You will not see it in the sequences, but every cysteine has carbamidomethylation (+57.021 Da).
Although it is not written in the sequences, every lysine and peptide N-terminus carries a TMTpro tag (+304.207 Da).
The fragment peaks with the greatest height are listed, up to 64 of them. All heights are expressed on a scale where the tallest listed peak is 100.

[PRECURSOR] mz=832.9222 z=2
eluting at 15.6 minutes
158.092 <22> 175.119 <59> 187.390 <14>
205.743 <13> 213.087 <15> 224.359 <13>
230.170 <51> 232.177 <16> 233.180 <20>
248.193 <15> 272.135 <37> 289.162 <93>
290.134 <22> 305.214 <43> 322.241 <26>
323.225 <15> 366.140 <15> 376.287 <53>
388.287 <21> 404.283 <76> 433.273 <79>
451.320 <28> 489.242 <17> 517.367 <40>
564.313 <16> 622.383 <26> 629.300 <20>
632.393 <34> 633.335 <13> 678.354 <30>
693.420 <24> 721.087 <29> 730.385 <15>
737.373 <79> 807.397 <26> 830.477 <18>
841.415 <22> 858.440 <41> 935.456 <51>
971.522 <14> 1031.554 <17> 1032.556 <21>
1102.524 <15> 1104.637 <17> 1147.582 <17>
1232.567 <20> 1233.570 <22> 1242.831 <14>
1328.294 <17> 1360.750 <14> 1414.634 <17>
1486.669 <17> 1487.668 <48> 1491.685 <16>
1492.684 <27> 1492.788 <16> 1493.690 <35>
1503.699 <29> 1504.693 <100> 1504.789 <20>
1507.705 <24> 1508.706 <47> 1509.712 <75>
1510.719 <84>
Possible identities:
1. QMNEQLQAENR (confidence 99%)
Mods: only the fixed ones | Formula: C61[13C]7H114N20[15N]2O24S | Theoretical neutral mass: 1663.8273 Da | Intensity explained: 30% | Bond coverage: 8 of 10 | Organism: Rattus norvegicus | Observed mass: 1663.830 Da
Peak annotations:
  158.092 y1-NH3
  175.119 y1
  272.135 y2-NH3
  289.162 y2
  305.214 tag ion
  433.273 b1
  489.242 y4
  564.313 b2
  678.354 b3
  730.385 y6
  807.397 b4
  841.415 y7-NH3
  858.440 y7
  935.456 b5
  1232.567 y10
  1233.570 y10 13C

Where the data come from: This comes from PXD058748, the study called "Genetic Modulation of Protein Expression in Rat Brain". Sample: Rattus norvegicus. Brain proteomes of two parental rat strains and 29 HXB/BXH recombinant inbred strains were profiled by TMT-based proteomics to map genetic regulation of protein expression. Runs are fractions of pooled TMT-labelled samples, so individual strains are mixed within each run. Sample details: material: whole brain. Cleavage enzyme: trypsin. Instrument: Orbitrap Fusion; fragmentation: HCD.